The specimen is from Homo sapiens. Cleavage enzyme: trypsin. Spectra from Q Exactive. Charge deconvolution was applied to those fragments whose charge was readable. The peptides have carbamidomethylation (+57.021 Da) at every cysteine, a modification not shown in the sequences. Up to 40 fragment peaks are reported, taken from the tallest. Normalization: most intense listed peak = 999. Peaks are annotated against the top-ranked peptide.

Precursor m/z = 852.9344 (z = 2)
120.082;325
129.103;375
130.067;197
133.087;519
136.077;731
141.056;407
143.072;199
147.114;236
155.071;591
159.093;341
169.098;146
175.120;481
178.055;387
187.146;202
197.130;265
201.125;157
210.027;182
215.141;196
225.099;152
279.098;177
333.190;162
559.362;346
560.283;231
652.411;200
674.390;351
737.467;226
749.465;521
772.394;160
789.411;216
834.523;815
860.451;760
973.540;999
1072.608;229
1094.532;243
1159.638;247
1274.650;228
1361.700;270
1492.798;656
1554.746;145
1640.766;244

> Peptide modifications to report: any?
Nope.

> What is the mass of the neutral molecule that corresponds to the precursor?
First m/z − 1.00728, then × 2: 1703.854 Da.

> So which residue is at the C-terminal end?
R, arginine.

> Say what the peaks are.
175.120 -> y_1 +R, 333.190 -> y_3 +AS, 559.362 -> y_5 +IL, 674.390 -> y_6 +D, 789.411 -> y_7 +D, 860.451 -> y_8 +A, 973.540 -> y_9 +L, 1072.608 -> y_10 +V, 1159.638 -> y_11 +S, 1274.650 -> y_12 +D, 1361.700 -> y_13 +S, 215.141 -> b_2 +LT, 772.394 -> y_7-NH3, 197.130 -> b_2-H2O, 187.146 -> a_2

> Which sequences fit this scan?
LTESDSVLADDILASR, very high

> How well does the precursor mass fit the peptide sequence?
Error -2.1 ppm vs. calculated m/z 852.9362.

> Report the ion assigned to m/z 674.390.
The peak at m/z 674.390 belongs to y_6, i.e. the last 6 residues (DILASR), charge 1+.

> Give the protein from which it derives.
Serine/threonine-protein kinase LMTK2 (LMTK2, Q8IWU2), residues 896 to 911.